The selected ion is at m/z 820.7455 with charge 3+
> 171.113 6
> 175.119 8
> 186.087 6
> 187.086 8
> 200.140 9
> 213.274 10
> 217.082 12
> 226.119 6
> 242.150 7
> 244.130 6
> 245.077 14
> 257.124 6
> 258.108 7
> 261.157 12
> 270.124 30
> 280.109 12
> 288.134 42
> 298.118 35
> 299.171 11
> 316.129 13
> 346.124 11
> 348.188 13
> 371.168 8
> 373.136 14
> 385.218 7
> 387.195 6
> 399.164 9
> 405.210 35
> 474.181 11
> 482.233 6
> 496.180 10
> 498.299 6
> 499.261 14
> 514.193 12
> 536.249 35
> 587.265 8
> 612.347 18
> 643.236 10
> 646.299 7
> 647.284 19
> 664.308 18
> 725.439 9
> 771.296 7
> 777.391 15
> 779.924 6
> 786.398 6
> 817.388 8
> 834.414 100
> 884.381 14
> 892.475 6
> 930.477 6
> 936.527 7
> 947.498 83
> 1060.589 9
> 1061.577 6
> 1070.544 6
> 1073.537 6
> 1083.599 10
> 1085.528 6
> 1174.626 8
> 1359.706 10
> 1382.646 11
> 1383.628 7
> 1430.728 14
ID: EWTDEQLKAGQNIIGLQMGSNK
Reliability: firm, 99%
Modifications: none
Molecular formula: C105H170N30O36S
Error: +1.3 ppm
Share of listed intensity explained: 76%
Cleavages seen: 13 of 21
From protein: Transgelin (DPMN_050046, A0A9D4CG07)
Precursor neutral mass: 2459.215 Da
Residues whose order the peaks leave open: E1-W2, T3-L7, K8-A9, G10-Q11, N21-K22
Fragment assignments:
261.157	y2 +NK
348.188	y3 +S
405.210	y4 +G
536.249	y5 +M
664.308	y6 +Q
777.391	y7 +L
834.414	y8 +G
947.498	y9 +I
1060.589	y10 +I
1174.626	y11 +N
1359.706	y13 +GQ
779.924	y15++ +KA
316.129	b2 +EW
244.130	y2-NH3
387.195	y4-H2O
646.299	y6-H2O
647.284	y6-NH3
817.388	y8-NH3
930.477	y9-NH3
298.118	b2-H2O
399.164	b3-H2O
514.193	b4-H2O
643.236	b5-H2O
771.296	b6-H2O
884.381	b7-H2O
1382.646	b12-H2O
1383.628	b12-NH3
288.134	a2
171.113	int. IG
186.087	int. GQ
200.140	int. KA
217.082	int. TD
242.150	int. QL
245.077	int. DE
257.124	int. AGQ
258.108	int. EQ
299.171	int. GLQ
346.124	int. TDE
371.168	int. AGQN
373.136	int. DEQ
385.218	int. KAGQ
474.181	int. TDEQ

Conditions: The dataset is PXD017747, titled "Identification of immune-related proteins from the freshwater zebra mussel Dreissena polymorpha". The biological material was derived from Dreissena polymorpha. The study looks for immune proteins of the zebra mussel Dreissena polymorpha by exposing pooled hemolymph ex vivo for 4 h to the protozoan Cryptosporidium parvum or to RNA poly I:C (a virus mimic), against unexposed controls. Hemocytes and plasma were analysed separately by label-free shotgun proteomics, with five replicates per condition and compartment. The proteins were cleaved with trypsin. MS instrument: Q Exactive HF.